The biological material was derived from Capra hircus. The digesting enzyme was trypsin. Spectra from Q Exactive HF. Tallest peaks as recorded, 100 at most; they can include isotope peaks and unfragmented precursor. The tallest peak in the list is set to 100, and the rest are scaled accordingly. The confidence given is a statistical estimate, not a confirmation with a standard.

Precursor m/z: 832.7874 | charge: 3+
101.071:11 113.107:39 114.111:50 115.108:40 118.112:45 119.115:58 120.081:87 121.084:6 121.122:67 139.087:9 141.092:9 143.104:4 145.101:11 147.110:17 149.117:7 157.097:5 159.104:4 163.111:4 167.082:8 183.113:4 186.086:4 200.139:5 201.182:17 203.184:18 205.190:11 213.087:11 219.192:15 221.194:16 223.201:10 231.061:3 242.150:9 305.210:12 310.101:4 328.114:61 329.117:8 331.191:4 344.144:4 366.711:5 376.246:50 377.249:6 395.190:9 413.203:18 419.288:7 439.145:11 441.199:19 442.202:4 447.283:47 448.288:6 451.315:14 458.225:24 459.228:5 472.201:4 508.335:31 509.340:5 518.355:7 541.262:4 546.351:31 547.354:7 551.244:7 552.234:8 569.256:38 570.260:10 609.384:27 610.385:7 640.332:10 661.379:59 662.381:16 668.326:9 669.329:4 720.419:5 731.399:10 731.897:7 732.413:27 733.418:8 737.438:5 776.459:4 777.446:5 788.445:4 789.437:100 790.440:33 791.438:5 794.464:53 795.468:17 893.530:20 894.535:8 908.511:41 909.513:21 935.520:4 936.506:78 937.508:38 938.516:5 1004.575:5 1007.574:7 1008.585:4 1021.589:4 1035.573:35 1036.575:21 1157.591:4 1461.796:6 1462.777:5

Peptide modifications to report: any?
Yes. Reportable: an iTRAQ 8-plex tag on the N-terminus, deamidation on N10 and an iTRAQ 8-plex tag on K19.

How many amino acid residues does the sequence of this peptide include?
19 residues long.

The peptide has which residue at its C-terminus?
K = lysine.

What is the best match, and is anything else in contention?
1. [iTRAQ8plex]-AAVDAGFVPN[Deamidated]DLQVGQTGK[iTRAQ8plex] | strong, 95%

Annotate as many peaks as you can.
b6 (789.437), b7 (936.506), reporter ion (121.122), internal-PN[Deamidated]D (328.114), b4 (661.379), reporter ion (119.115), y5 (794.464), b1 (376.246), reporter ion (114.111), b2 (447.283), reporter ion (118.112), a7 (908.511), reporter ion (115.108), reporter ion (113.107), internal-PN[Deamidated]DLQ (569.256), b7 isotope (937.508), b8 (1035.573), b6 isotope (790.440), y2 (508.335), b3 (546.351), y3 (609.384), b5 (732.413), b8 isotope (1036.575), a7 isotope (909.513), y6 (893.530), internal-PN[Deamidated]DL (441.199), y5 isotope (795.468), b4 isotope (662.381), y1 (451.315), tag ion (305.210), immonium Q (101.071), internal-PN[Deamidated] (213.087), y11^2+ (731.399), internal-PN[Deamidated]DLQ isotope (570.260), internal-LQ (242.150), b5 isotope (733.418), y6 isotope (894.535), internal-PN[Deamidated]D isotope (329.117), y11^2+ isotope (731.897), y3 isotope (610.385), a8 (1007.574), a3 (518.355), b3 isotope (547.354), a2 (419.288), b2 isotope (448.288), y11 (1461.796), b1 isotope (377.249), y4 (737.438), b7 2nd isotope (938.516), y4-NH3 (720.419), y2 isotope (509.340), internal-VG (157.097), y7-NH3 (1004.575), y5-NH3 (777.446), b6 2nd isotope (791.438), y7 (1021.589), a8 isotope (1008.585), internal-N[Deamidated]DL (344.144), internal-PN[Deamidated]DL isotope (442.202), internal-N[Deamidated]DLQ (472.201), internal-GQ (186.086), y5-H2O (776.459), internal-N[Deamidated]D (231.061)

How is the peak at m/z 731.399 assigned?
That peak, m/z 731.399, is y11^2+: the last 11 residues (PNDLQVGQTGK), charge 2+.

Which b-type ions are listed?
b1, b2, b3, b4, b5, b6, b7 and b8.

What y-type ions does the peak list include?
y1, y2, y3, y4, y5, y6, y7 and y11.

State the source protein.
Electron transfer flavoprotein subunit alpha (ETFA, A0A452ES13), residues 256 to 274 (not unique: other genes encoding it, 3).